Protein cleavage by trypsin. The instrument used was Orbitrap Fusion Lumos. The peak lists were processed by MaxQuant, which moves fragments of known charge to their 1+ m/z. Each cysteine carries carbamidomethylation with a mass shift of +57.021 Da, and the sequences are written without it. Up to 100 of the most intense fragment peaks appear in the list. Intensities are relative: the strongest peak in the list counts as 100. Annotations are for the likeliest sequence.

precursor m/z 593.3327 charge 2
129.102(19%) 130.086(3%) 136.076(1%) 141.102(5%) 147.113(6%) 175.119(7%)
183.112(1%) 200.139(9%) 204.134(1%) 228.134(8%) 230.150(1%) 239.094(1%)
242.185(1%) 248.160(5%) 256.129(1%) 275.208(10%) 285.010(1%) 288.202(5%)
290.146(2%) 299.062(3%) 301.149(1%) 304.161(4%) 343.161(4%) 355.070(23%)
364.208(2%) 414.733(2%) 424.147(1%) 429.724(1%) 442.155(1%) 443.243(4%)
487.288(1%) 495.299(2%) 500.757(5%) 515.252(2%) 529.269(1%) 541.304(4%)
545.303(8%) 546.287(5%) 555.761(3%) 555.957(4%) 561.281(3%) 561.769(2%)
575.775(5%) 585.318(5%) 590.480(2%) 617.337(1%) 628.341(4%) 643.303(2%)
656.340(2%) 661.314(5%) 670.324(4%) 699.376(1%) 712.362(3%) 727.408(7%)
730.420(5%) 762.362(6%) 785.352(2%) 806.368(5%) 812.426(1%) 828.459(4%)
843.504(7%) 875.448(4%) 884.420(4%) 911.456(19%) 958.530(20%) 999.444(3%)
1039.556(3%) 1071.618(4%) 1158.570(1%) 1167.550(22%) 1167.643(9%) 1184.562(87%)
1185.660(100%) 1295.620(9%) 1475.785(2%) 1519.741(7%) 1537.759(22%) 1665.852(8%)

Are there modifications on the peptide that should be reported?
The answer is no.

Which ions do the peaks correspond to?
ion	m/z
y1+	147.113
y2+	275.208
y4+	487.288
y6+	730.420
y7+	843.504
y8+	958.530
y9+	1071.618
b2+	228.134
b3+	343.161
b6+	699.376
b8+	911.456
b9+	1039.556
y1-H2O+	129.102
y1-NH3+	130.086
a2+	200.139
precursor+	1185.660

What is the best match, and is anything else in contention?
NLDISRPDKK (confident)